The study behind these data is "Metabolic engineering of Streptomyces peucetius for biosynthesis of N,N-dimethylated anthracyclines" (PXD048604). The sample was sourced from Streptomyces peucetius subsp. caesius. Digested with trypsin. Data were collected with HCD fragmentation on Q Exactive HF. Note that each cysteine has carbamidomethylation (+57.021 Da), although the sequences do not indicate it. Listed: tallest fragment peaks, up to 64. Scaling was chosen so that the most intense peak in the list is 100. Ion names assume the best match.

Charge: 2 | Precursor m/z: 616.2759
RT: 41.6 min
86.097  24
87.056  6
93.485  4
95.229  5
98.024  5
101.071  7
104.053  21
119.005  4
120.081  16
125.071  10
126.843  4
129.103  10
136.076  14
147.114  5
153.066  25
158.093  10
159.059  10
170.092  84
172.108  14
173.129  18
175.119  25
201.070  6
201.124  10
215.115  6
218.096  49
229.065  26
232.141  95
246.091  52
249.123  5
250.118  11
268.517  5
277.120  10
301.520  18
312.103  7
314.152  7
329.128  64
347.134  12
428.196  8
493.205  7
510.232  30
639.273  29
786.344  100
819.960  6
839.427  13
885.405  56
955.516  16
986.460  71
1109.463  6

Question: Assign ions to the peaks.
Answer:
175.119 y1 +R
232.141 y2 +G
510.232 y4 +YD
639.273 y5 +E
786.344 y6 +F
885.405 y7 +V
986.460 y8 +T
246.091 b2 +NM
158.093 y1-17
215.115 y2-17
493.205 y4-17
229.065 b2-17
329.128 b3-18
428.196 b4-18
87.056 a1
218.096 a2
173.129 internal-TV-28
201.124 internal-TV
249.123 internal-FE-28
277.120 internal-FE
104.053 immonium M
120.081 immonium F
136.076 immonium Y

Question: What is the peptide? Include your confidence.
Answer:
- NMTVFEYDGR (99%)

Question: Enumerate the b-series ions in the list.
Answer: b2.

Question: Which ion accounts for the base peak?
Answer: The identity of the m/z 786.344 peak is y6: the last 6 residues (FEYDGR), charge 1+.

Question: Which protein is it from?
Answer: Ribonuclease J (rnj, A0ABY6IG02), residues 33 to 42.